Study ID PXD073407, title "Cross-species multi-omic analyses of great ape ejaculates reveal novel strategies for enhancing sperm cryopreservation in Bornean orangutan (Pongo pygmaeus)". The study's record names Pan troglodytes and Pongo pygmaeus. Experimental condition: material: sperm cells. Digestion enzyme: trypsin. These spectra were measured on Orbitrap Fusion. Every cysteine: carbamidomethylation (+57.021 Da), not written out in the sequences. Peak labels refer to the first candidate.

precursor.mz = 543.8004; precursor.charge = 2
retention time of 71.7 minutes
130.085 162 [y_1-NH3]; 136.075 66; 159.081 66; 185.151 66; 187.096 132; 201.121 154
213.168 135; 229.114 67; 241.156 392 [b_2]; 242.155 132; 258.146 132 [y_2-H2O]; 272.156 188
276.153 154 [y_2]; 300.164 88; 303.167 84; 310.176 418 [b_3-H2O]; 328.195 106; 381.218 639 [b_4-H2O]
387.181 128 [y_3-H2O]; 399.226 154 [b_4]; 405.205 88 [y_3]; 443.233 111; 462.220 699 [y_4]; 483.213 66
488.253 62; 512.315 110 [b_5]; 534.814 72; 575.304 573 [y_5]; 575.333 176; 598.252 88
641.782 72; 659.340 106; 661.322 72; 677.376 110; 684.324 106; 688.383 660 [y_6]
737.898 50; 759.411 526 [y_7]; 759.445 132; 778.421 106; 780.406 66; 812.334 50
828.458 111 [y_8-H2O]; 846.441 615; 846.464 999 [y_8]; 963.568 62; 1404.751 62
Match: [+27.9949]-LVSALIGEEK
Assignment confidence: probable
Modified residues: formylation on the N-terminus
Intensity explained: 63%
Backbone bonds with an ion: 7 of 9
Precursor neutral mass: 1085.586 Da
Stretches of unproven order: L1-V2, E9-K10